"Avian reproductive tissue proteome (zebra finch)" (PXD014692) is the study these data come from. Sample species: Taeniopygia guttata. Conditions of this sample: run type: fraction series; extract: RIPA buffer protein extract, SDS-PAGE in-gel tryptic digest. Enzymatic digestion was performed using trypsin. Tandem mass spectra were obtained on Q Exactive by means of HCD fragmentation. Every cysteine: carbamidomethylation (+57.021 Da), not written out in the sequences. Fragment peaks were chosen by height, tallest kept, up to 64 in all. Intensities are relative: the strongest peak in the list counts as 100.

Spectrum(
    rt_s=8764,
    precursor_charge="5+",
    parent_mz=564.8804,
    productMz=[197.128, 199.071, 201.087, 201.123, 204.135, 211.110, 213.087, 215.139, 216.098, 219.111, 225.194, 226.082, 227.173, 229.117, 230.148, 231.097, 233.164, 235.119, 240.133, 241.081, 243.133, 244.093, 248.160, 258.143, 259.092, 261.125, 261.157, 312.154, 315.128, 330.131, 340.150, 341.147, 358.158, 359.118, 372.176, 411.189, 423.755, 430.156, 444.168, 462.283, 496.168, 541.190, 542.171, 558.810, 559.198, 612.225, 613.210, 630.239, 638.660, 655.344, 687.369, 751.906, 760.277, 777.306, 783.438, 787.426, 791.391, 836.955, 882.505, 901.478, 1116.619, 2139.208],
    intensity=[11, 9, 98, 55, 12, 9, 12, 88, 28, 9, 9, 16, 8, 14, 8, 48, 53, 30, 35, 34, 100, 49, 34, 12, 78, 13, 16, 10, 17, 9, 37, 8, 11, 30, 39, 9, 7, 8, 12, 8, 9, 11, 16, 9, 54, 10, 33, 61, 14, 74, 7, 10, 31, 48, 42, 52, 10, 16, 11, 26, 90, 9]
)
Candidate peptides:
#1 AENEDAFLEEVAEEKPHVKPYFTK: almost certain
Modifications: none; Formula: C128H190N30O42; Calculated monoisotopic mass: 2819.3654 Da; Precursor mass error: +0.1 ppm; Share of listed intensity explained: 91%; Bonds covered: 15 of 23; Taxon: Taeniopygia guttata; Residues the ladder does not order: A1-E2, L8-E9, E13-K15, P16-H17, P20-F22, T23-K24
Identified fragments:
201.087  b2
201.123  int(EV-CO)
215.139  int(LE-CO)
216.098  int(EN-CO)
219.111  int(AF)
226.082  int(EN-H2O)
229.117  int(EV)
230.148  y2-H2O
231.097  int(EE-CO)
233.164  int(FL-CO)
235.119  int(PH)
240.133  int(EK-H2O)
241.081  int(EE-H2O)
243.133  int(LE)
244.093  int(EN)
248.160  y2
258.143  int(EK)
259.092  int(EE)
261.125  int(PY)
261.157  int(FL)
315.128  b3
330.131  int(AEE)
340.150  int(EEV-H2O)
358.158  int(EEV)
359.118  int(NED)
372.176  int(LEE)
430.156  int(NEDA)
444.168  b4
462.283  int(KPHV)
541.190  b5-H2O
542.171  b5-NH3
558.810  y9^2+
559.198  b5
612.225  b6-H2O
613.210  b6-NH3
630.239  b6
655.344  y5
751.906  y12^2+
760.277  b7-NH3
777.306  b7
783.438  y6
787.426  y13^2+
836.955  y14^2+
882.505  y7
901.478  y15^2+
1116.619  y9